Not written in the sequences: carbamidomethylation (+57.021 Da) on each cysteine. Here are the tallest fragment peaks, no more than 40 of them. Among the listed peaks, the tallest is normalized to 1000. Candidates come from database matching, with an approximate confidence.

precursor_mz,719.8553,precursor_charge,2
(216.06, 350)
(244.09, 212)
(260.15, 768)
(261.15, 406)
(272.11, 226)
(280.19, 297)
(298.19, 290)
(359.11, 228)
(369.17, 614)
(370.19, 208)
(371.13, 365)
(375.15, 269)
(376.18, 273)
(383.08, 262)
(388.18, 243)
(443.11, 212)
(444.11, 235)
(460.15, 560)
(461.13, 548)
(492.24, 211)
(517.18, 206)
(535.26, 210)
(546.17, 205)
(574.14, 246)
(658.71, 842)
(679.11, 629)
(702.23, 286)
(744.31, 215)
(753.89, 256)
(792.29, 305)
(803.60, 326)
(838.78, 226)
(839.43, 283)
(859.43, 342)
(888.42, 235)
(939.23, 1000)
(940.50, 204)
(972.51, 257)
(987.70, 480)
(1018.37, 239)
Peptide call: GEITVFIGSNGCGK
Estimated confidence: probable
Mods: only the fixed ones
Monoisotopic mass: 1437.6922 Da
Bond coverage: 5 of 13
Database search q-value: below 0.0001
Protein match: Probable siderophore transport system ATP-binding protein YusV (yusV, O32188)
Protein positions: 31-44
Organism: Bacillus subtilis
Stretches of unproven order: G1-V5, G8-S9, G11-K14
Fragment ions: 272.11: a(3); 383.08: b(4)-H2O; 517.18: y(5)-H2O; 535.26: y(5); 679.11: y(7); 792.29: y(8); 939.23: y(9); 1018.37: b(10)

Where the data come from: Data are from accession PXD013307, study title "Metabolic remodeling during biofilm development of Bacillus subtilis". Sample from Bacillus subtilis subsp. subtilis NCIB 3610 = ATCC 6051 = DSM 10. Enzyme used for proteolysis: trypsin. Fragmented by HCD. Fragment m/z values are accurate only to about 0.5.